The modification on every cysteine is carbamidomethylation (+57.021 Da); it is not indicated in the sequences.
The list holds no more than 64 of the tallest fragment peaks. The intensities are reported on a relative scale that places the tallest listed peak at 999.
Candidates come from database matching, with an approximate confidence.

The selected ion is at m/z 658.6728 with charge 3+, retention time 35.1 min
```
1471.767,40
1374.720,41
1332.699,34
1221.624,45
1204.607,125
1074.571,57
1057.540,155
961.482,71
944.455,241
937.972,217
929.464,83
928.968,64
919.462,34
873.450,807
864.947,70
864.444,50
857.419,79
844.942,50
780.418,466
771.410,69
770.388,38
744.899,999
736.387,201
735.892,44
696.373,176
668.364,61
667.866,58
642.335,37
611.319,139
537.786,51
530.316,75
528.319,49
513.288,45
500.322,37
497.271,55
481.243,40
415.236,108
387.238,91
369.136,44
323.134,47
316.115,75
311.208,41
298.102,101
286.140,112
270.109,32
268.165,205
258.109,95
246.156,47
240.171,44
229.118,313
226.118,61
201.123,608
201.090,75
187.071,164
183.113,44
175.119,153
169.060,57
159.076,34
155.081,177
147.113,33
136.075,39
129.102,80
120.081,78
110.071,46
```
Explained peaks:
mz,ion
120.081,imm F
155.081,int. PG
159.076,int. EG-CO
169.060,int. EG-H2O
175.119,y1
187.071,int. EG
201.123,a2
226.118,int. APG
229.118,b2
246.156,y2
258.109,int. QE
268.165,int. PGL
286.140,b3
298.102,int. EGE-H2O
316.115,int. EGE
415.236,int. PGLF
481.243,y8^2
513.288,y4-NH3
528.319,int. PGLFL
530.316,y4
537.786,y9^2
611.319,y10^2
642.335,y5-NH3
667.866,y11^2
668.364,y11^2 iso1
696.373,y12^2
735.892,y13-H2O^2
736.387,y13-NH3^2
744.899,y13^2
770.388,y6-NH3
771.410,y14-H2O^2
780.418,y14^2
844.942,y15^2
857.419,y7-NH3
864.444,y16-H2O^2
864.947,y16-H2O^2 iso1
873.450,y16^2
928.968,y17-H2O^2
929.464,y17-NH3^2
937.972,y17^2
944.455,y8-NH3
961.482,y8
1057.540,y9-NH3
1074.571,y9
1204.607,y10-NH3
1221.624,y10
1374.720,y12-NH3
1471.767,y13-NH3
First choice: VEGEAPGLFLSSQEQRAR
Confidence: 0.99
PTMs: none | Calculated monoisotopic mass: 1972.9967 Da | Mass error: -0.0 ppm | Explained intensity: 90% | Bond coverage: 13 of 17

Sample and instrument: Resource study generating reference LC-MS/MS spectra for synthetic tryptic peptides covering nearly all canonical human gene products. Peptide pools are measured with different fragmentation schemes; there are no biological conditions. Conditions of this sample: run type: standard. Fragmentation was done with HCD. Source: synthetic peptides.